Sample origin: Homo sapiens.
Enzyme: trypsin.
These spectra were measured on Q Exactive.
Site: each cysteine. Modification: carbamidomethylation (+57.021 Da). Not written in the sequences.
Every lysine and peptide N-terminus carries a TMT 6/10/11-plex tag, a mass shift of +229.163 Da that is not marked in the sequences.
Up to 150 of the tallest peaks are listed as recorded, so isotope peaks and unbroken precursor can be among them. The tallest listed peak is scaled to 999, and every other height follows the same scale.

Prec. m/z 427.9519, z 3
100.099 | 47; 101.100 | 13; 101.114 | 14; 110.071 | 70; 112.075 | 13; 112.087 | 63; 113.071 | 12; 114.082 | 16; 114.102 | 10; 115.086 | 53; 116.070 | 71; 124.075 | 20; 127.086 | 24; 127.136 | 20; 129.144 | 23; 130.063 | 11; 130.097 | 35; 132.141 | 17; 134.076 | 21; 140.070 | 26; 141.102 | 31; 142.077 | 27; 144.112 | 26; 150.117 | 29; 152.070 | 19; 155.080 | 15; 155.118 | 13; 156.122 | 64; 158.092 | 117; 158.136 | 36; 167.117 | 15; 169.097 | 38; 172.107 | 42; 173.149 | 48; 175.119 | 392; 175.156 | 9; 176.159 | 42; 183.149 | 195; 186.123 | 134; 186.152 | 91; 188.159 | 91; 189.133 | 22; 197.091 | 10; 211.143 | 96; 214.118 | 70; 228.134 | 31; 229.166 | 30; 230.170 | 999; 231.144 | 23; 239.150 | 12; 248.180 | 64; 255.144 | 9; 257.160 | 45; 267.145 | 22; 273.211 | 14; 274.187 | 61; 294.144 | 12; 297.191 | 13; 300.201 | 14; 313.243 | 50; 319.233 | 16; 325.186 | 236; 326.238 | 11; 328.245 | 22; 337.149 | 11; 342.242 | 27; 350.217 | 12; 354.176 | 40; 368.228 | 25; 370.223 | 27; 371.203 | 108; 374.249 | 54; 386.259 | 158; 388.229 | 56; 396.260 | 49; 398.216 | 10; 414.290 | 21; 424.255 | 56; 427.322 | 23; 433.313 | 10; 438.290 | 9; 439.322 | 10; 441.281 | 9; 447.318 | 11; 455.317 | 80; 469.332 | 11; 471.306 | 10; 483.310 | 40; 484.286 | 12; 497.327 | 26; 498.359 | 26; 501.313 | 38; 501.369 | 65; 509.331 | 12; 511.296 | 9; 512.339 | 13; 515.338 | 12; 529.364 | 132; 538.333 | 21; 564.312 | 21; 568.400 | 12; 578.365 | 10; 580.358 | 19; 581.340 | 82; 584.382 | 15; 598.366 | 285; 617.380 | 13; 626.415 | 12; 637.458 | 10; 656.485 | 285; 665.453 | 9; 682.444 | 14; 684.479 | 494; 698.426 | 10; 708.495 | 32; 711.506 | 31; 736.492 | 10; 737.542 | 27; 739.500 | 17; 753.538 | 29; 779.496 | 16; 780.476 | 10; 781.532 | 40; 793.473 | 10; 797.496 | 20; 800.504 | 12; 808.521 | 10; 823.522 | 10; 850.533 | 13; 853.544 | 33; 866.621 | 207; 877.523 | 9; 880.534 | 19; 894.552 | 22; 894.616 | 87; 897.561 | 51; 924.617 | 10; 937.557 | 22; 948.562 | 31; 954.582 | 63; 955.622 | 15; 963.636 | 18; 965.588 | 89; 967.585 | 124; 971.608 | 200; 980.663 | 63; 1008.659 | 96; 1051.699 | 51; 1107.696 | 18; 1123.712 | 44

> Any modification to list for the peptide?
None to report.

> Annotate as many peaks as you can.
175.119,y1 +R
274.187,y2 +V
388.229,y3 +N
501.313,y4 +I
598.366,y5 +P
955.622,y6 +K
684.479,b2 +PK
781.532,b3 +P
894.616,b4 +I
1008.659,b5 +N
158.092,y1-NH3
257.160,y2-NH3
371.203,y3-NH3
484.286,y4-NH3
581.340,y5-NH3
656.485,a2
753.538,a3
866.621,a4
980.663,a5
325.186,internal PIN
424.255,internal PINV
568.400,internal KPI
682.444,internal KPIN
112.087,imm(R-NH3)
230.170,tag ion
127.136,reporter
129.144,reporter

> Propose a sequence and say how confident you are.
PKPINVR - 0.99

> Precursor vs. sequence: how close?
m/z (calc) = 427.9518; error = +0.3 ppm.

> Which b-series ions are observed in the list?
b2, b3, b4 and b5.